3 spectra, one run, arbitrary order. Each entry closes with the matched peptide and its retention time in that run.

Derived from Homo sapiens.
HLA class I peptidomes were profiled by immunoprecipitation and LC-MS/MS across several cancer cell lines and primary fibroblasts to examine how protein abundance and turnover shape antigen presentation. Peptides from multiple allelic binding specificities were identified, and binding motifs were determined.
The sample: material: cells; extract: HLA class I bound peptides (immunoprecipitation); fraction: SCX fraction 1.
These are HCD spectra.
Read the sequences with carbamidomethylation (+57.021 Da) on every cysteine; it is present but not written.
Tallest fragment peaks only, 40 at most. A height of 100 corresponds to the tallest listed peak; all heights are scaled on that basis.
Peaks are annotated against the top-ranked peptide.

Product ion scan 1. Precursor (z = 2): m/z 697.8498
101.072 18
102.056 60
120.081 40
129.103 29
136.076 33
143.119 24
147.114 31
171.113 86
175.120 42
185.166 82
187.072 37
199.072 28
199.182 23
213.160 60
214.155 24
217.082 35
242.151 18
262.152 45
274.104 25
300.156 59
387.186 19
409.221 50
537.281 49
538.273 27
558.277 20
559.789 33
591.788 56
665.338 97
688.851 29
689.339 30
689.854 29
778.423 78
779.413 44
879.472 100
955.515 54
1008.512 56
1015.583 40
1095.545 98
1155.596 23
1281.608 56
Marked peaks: 101.072 is Q immonium; 102.056 is E immonium; 120.081 is F immonium; 143.119 is a(2); 171.113 is b(2); 175.120 is y(1); 187.072 is internal-GE; 199.072 is internal-ES-H2O; 214.155 is internal-LQ-CO; 217.082 is internal-ES; 242.151 is internal-LQ; 262.152 is y(2); 274.104 is internal-GES; 300.156 is b(3); 387.186 is b(4); 409.221 is y(3); 537.281 is y(4); 665.338 is y(5); 688.851 is p-H2O^2; 689.339 is p-NH3^2; 778.423 is y(6); 879.472 is y(7); 1008.512 is y(8); 1095.545 is y(9); 1281.608 is y(11)
Proposed peptides:
  LGESQ[Deamidated]TLQQFSR | 99%
RT (min): 114.7

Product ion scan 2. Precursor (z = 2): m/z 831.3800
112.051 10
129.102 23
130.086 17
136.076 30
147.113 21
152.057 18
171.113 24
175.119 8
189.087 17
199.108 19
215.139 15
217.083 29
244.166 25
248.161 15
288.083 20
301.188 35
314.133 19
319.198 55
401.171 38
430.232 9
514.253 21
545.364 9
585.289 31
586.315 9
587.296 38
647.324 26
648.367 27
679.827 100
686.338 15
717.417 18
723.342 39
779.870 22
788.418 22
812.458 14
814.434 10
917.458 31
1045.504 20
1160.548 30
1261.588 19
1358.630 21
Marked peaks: 129.102 is y(1)-H2O; 130.086 is y(1)-NH3; 147.113 is y(1); 171.113 is internal-PT-CO; 189.087 is a(2); 199.108 is internal-PT; 217.083 is b(2); 244.166 is y(2); 301.188 is y(3); 314.133 is internal-ESP; 401.171 is b(4); 430.232 is y(4); 514.253 is y(10)-H2O^2; 586.315 is y(6); 679.827 is y(13)^2; 723.342 is y(14)^2; 788.418 is y(8); 917.458 is y(9); 1160.548 is y(11); 1261.588 is y(12); 1358.630 is y(13)
Proposed peptides:
  SESPTDQETTGVEGPK | 99%
RT (min): 60.3

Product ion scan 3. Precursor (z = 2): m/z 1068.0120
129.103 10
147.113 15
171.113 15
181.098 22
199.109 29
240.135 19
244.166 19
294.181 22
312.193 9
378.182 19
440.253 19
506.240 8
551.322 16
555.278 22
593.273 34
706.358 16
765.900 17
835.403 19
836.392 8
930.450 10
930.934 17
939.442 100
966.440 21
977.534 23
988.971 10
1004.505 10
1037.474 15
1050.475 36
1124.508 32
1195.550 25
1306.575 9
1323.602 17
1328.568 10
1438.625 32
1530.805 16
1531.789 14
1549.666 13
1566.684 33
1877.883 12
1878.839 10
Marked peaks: 129.103 is y(1)-H2O; 147.113 is y(1); 171.113 is internal-PT-CO; 181.098 is internal-PT-H2O; 199.109 is internal-PT; 240.135 is b(3)-H2O; 294.181 is internal-PTI-H2O; 312.193 is internal-PTI; 378.182 is y(3); 440.253 is internal-PTIQ; 506.240 is y(4); 551.322 is b(6)-H2O; 555.278 is internal-PTIQD; 593.273 is y(5); 706.358 is y(6); 835.403 is y(7); 930.450 is y(17)-H2O^2; 930.934 is y(17)-NH3^2; 939.442 is y(17)^2; 966.440 is y(8); 988.971 is y(18)^2; 1037.474 is y(9); 1124.508 is y(10); 1195.550 is y(11); 1306.575 is y(12)-NH3; 1323.602 is y(12); 1438.625 is y(13); 1549.666 is y(14)-NH3; 1566.684 is y(14); 1877.883 is y(17)
Proposed peptides:
  ASVPTIQDQASAMQ[Deamidated]LSQCAK | 99%
RT (min): 148.6